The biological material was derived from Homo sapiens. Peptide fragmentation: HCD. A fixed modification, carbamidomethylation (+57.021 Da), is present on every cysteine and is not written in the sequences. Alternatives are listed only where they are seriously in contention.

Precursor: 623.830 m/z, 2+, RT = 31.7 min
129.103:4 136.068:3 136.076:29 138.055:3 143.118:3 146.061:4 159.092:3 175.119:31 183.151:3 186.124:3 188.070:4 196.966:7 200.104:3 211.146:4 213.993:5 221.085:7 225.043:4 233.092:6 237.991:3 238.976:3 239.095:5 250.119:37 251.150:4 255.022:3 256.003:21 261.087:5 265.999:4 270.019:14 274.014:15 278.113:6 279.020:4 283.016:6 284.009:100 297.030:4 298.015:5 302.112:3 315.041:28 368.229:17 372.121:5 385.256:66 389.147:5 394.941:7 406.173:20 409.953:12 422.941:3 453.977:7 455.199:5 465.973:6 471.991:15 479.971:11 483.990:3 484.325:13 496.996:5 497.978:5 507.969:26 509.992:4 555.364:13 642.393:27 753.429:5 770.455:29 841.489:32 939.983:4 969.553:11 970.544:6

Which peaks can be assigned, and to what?
136.076,Y immonium
175.119,y(1)+
183.151,PL-CO internal
200.104,QA internal
211.146,PL internal
250.119,a(2)+
261.087,b(2)-NH3+
278.113,b(2)+
368.229,y(3)-NH3+
385.256,y(3)+
389.147,b(3)-NH3+
406.173,b(3)+
484.325,y(4)+
555.364,y(5)+
642.393,y(6)+
753.429,y(7)-NH3+
770.455,y(7)+
841.489,y(8)+
969.553,y(9)+

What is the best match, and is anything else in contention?
NYQAQSAVPLR
Probability: 99%